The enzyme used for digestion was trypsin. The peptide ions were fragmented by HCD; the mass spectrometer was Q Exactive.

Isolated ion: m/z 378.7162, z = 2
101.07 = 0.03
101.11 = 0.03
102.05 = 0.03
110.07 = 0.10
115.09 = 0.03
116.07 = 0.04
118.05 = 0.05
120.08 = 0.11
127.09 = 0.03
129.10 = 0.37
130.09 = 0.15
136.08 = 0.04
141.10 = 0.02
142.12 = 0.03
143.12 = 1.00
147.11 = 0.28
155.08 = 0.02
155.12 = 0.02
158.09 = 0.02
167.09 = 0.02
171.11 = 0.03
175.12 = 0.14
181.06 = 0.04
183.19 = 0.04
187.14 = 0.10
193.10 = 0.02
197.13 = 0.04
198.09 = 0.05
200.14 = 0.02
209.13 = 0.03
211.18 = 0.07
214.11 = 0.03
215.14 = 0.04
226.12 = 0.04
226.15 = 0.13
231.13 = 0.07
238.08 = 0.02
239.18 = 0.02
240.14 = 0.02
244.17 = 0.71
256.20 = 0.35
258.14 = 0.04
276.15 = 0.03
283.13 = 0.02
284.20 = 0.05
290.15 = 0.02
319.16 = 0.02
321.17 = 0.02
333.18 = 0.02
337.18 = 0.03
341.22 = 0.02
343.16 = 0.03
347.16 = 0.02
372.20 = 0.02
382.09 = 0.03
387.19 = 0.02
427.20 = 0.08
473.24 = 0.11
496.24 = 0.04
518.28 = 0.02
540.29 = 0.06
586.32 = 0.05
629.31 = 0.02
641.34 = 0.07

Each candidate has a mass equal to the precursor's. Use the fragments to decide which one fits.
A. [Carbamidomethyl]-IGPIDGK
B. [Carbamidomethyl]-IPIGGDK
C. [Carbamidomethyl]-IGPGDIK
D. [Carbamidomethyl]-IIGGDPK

Answer: D, [Carbamidomethyl]-IIGGDPK. Matched b and y ions stand at 4 for A, 4 for B, 3 for C and 7 for D.

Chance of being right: 90%
What each peak is:
143.12: a1
244.17: y2
129.10: y1-18
256.20: a2
147.11: y1
130.09: y1-17
226.15: y2-18
473.24: y5
586.32: y6
284.20: b2
343.16: int. IGGD
101.11: immonium K
171.11: b1
341.22: b3